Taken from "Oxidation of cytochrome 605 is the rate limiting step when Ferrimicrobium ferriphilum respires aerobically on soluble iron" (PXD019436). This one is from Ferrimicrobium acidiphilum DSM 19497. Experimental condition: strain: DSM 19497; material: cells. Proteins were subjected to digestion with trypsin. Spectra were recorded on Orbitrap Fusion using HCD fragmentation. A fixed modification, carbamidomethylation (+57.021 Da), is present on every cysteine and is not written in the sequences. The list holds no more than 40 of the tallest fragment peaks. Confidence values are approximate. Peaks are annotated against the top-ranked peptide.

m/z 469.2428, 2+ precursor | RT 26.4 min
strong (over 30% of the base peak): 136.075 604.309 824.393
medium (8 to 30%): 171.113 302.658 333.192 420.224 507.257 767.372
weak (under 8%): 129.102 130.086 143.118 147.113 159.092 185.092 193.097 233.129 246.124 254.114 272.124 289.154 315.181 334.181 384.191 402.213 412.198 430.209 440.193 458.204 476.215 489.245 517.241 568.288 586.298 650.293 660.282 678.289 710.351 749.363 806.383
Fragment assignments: 147.113 = y1 | 333.192 = y2 | 420.224 = y3 | 507.257 = y4 | 604.309 = y5 | 302.658 = y5^2+ | 767.372 = y6 | 384.191 = y6^2+ | 824.393 = y7 | 171.113 = b2 | 129.102 = y1-18 | 130.086 = y1-17 | 315.181 = y2-18 | 402.213 = y3-18 | 489.245 = y4-18 | 586.298 = y5-18 | 749.363 = y6-18 | 806.383 = y7-18 | 143.118 = a2 | 185.092 = internal-PS | 254.114 = internal-PSS-18 | 272.124 = internal-PSS | 458.204 = internal-PSSW | 136.075 = imm Y | 159.092 = imm W
Best hit: IGYPSSWK, 99%
Calculated mass: 936.4705 Da
Mass error: +0.6 ppm
Bonds covered: 7 of 7
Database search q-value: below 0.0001
Organism: Ferrimicrobium acidiphilum
Precursor neutral mass: 936.471 Da
Order taken from the database: none